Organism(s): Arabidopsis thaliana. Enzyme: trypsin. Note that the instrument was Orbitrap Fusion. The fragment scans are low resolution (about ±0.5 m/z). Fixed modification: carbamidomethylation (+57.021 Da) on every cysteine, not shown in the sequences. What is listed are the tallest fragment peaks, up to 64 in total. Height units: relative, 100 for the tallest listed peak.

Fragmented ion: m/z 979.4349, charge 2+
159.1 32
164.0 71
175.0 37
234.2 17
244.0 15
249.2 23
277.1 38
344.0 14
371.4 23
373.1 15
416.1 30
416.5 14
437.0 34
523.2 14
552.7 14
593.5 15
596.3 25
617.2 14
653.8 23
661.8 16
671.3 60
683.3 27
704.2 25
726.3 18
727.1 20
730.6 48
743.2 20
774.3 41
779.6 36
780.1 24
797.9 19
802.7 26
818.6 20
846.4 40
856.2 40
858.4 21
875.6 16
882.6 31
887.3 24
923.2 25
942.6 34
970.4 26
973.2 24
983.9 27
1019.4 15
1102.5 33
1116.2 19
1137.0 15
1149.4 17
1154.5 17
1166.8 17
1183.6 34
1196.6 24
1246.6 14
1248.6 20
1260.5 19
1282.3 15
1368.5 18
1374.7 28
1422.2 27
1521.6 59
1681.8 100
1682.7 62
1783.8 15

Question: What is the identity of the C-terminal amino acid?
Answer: The residue is arginine (R).

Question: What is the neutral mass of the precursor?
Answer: From (m/z − 1.00728) × 2 we get 1956.855 Da.

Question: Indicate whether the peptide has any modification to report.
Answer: Yes, the peptide carries an acetaldehyde adduct on the N-terminus.

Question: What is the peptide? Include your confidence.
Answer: (+26)-HICFSGQCPDQADLQR
Chance of being right: 85%
Other candidates: -

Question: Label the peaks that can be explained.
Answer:
164.0	b1
175.0	y1
249.2	a2
277.1	b2
416.1	y3
437.0	b3
671.3	b5
730.6	y6
856.2	b7
942.6	y8
970.4	p-H2O^2
1102.5	y9
1374.7	y12
1521.6	y13
1681.8	y14
1682.7	y14 iso1
1783.8	b15